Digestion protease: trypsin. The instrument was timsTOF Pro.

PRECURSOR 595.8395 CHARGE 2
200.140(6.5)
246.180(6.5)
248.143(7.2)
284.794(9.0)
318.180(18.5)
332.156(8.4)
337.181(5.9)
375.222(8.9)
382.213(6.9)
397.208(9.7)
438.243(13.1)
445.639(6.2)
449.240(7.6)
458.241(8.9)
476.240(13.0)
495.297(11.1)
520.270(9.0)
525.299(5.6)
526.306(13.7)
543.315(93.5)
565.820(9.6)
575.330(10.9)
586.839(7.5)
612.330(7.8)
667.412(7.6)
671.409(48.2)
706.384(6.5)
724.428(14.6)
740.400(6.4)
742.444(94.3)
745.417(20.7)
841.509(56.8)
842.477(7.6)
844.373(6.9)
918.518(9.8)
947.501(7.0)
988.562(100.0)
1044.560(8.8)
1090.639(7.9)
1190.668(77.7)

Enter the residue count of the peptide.
It has 11 residues.

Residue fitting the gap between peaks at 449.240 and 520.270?
gap=71.030; residue=alanine (A); residue mass=71.037

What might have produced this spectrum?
{"TTFVAKPAEVK": "99%"}

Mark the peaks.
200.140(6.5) AK internal
246.180(6.5) y2
248.143(7.2) ?
284.794(9.0) ?
318.180(18.5) FVA internal
332.156(8.4) b3-H2O
337.181(5.9) ?
375.222(8.9) y3
382.213(6.9) ?
397.208(9.7) PAEV internal
438.243(13.1) ?
445.639(6.2) ?
449.240(7.6) b4
458.241(8.9) ?
476.240(13.0) ?
495.297(11.1) ?
520.270(9.0) b5
525.299(5.6) y5-H2O
526.306(13.7) ?
543.315(93.5) y5
565.820(9.6) ?
575.330(10.9) ?
586.839(7.5) precursor-H2O(2+)
612.330(7.8) ?
667.412(7.6) ?
671.409(48.2) y6
706.384(6.5) ?
724.428(14.6) y7-H2O
740.400(6.4) ?
742.444(94.3) y7
745.417(20.7) b7
841.509(56.8) y8
842.477(7.6) ?
844.373(6.9) ?
918.518(9.8) ?
947.501(7.0) ?
988.562(100.0) ?
1044.560(8.8) b10
1090.639(7.9) ?
1190.668(77.7) precursor